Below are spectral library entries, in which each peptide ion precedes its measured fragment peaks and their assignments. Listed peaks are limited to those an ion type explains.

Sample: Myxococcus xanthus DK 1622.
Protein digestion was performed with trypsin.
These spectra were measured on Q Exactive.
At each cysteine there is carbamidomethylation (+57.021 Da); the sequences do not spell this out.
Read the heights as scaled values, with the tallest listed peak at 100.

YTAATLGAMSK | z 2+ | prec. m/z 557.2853
84.0816 19 immonium K-NH3
86.0972 100 immonium L/I
129.1026 26 y1-H2O
130.0865 9 y1-NH3
136.0758 67 immonium Y
147.1128 14 y1
237.1233 37 a2
247.1080 22 b2-H2O
265.1178 11 b2
318.1438 10 b3-H2O
343.1980 14 internal ATLG
493.2416 12 y5
707.3782 11 y7
778.4138 11 y8
849.4489 18 y9
Estimated probability: 0.99

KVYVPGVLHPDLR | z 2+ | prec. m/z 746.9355
110.0716 10 immonium H
136.0760 11 immonium Y
155.0814 6 internal PG
175.1191 16 y1
200.1755 7 a2
210.1599 5 b2-H2O
211.1438 4 b2-NH3
228.1708 6 b2
235.1447 8 internal VY-CO
263.1389 12 internal VY
288.2033 38 y2
391.2340 4 b3
462.3076 18 a4
490.3027 21 b4
500.2803 7 y4
502.2882 13 y9^2
504.2926 5 internal PGVLH
637.3390 5 y5
1003.5684 100 y9
1102.6316 9 y10
1205.6575 6 b11
1265.7058 13 y11
Estimated probability: 0.99